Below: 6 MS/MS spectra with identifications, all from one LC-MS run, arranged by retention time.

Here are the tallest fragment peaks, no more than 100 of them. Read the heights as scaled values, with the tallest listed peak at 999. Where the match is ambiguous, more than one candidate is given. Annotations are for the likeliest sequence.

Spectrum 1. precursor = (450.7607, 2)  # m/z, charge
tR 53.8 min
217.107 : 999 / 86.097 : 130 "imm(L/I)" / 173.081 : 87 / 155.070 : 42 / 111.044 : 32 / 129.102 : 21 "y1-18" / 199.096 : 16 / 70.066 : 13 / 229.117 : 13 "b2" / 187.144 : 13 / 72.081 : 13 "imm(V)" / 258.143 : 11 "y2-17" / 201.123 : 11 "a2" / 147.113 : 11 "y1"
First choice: IDANLVQK
Confidence: 0.90
Formula: C39H69N11O13; Bond coverage: 2 of 7; Neutral mass: 899.507 Da

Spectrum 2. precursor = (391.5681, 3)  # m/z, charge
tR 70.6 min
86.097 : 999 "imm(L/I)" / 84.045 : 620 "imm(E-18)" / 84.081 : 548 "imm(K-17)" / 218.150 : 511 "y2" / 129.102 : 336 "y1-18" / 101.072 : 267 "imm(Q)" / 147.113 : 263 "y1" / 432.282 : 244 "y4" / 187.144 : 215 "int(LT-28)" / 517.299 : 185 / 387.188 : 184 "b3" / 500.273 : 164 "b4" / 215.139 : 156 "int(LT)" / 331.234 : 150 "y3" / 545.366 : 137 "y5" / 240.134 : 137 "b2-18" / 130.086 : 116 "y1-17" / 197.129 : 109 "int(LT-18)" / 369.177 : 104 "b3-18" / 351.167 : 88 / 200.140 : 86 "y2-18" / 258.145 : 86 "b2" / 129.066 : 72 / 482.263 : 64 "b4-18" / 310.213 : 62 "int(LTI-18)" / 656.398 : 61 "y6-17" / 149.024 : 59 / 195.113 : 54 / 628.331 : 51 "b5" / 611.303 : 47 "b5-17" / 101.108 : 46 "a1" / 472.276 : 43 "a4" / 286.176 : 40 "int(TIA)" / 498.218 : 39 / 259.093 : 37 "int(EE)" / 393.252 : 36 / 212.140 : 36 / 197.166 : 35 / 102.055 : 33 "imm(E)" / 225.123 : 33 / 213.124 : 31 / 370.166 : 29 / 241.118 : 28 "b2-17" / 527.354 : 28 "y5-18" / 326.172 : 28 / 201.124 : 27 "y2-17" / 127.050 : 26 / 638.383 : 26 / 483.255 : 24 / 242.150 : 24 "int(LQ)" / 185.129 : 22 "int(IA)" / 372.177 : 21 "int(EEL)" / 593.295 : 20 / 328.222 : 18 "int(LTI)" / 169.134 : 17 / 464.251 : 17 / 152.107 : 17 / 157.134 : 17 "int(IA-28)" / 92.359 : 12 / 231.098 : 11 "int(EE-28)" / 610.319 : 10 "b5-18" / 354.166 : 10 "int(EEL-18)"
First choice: KEELQLTIAK
Confidence: 0.99
Formula: C52H93N13O17; Bond coverage: 8 of 9; Neutral mass: 1171.682 Da

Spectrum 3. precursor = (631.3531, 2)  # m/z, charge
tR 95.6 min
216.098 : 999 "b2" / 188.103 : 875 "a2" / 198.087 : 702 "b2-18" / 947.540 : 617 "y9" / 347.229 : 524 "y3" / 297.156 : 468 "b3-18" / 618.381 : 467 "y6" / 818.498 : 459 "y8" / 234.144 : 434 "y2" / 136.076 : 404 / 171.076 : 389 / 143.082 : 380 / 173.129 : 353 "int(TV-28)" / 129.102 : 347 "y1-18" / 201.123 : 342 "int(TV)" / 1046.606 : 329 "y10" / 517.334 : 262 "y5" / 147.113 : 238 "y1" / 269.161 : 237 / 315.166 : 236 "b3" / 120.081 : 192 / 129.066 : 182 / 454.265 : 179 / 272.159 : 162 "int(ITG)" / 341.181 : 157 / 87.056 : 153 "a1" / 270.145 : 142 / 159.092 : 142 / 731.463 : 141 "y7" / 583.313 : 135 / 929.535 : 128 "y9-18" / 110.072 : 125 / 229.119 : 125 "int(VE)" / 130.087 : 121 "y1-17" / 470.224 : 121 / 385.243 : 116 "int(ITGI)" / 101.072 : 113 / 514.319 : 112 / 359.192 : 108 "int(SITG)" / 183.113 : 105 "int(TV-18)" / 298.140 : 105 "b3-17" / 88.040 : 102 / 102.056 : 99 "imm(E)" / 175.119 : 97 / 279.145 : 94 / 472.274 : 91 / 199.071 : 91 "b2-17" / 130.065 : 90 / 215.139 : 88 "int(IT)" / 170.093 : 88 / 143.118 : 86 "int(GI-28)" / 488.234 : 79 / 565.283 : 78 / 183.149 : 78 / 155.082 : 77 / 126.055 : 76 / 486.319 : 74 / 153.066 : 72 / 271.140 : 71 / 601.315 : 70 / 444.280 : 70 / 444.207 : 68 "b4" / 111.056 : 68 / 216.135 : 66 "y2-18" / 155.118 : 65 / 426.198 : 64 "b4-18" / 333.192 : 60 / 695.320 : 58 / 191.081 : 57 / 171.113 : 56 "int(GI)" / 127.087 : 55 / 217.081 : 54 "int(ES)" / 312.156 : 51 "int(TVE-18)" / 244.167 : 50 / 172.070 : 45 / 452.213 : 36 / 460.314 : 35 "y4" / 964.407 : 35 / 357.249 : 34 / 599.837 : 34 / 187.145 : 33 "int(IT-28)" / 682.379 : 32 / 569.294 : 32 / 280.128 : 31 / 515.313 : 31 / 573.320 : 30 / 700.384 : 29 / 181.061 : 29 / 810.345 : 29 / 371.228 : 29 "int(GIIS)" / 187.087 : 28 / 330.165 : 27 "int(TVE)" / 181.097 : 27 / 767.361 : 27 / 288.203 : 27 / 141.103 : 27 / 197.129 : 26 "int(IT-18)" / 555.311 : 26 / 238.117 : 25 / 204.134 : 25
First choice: NTVESITGIISK
Confidence: 0.99
Formula: C54H96N14O20; Bond coverage: 10 of 11; Neutral mass: 1260.692 Da

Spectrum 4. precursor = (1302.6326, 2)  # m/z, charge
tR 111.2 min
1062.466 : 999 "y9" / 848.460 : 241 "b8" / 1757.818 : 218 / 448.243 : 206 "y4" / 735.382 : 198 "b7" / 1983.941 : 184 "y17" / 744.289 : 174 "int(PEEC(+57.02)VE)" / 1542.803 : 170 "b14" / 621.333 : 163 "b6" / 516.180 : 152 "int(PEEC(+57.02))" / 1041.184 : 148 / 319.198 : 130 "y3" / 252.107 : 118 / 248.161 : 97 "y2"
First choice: LAVEAHNIFGFETIPEEC(+57.02)VEATK
Confidence: 0.90
Formula: C116H178N28O38S; Bond coverage: 7 of 22; Neutral mass: 2603.251 Da

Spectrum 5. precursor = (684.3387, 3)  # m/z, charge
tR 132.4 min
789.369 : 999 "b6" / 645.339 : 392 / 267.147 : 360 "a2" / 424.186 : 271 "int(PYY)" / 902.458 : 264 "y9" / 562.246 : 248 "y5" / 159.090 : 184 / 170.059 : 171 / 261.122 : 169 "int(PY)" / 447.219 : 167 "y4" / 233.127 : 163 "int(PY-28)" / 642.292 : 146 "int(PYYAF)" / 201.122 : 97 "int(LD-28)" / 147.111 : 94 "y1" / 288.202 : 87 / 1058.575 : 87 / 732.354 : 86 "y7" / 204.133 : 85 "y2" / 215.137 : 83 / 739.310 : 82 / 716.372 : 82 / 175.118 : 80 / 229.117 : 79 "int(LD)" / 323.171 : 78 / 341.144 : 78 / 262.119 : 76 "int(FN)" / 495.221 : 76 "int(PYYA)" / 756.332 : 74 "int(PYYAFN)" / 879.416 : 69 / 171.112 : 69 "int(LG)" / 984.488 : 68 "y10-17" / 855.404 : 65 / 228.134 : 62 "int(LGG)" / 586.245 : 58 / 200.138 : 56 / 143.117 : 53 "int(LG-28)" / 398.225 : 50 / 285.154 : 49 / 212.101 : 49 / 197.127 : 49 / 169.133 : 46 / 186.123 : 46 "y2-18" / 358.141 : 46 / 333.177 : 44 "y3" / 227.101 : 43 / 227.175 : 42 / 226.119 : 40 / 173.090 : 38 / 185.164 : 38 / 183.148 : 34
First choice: FFPYYAFNVLGGLDNEGK
Confidence: 0.90
Formula: C99H135N21O27; Bond coverage: 8 of 17; Neutral mass: 2049.994 Da

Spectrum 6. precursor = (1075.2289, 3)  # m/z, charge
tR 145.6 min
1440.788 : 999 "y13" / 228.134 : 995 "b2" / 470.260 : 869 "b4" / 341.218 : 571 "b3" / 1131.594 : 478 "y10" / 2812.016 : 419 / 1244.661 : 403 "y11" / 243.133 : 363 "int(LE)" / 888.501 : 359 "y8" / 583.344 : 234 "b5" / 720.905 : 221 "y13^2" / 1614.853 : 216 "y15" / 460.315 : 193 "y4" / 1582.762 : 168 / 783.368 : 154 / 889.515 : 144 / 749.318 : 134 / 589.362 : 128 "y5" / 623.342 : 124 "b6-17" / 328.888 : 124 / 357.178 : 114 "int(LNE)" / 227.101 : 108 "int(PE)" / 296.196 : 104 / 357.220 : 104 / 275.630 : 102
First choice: NILEIGPENASQVMLSSPVLNEGELESLLK
Confidence: 0.90
Formula: C140H235N35O49S; Bond coverage: 11 of 29; Neutral mass: 3222.665 Da

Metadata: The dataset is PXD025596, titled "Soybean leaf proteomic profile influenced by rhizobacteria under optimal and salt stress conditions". Species of origin: Glycine max. Soybean seeds were inoculated with the rhizobacteria Rhizobium sp. SL42, Hydrogenophaga sp. SL48, or both, with or without Bradyrhizobium japonicum, and grown under optimal or 150 mM NaCl conditions. Leaf proteomes were compared between inoculated and control plants to study growth promotion and salt stress responses. Sample conditions: material: leaf; setting: growth chamber, vermiculite; time: 28 days after planting. Digestion of the proteins employed trypsin. Note that the instrument was Q Exactive HF.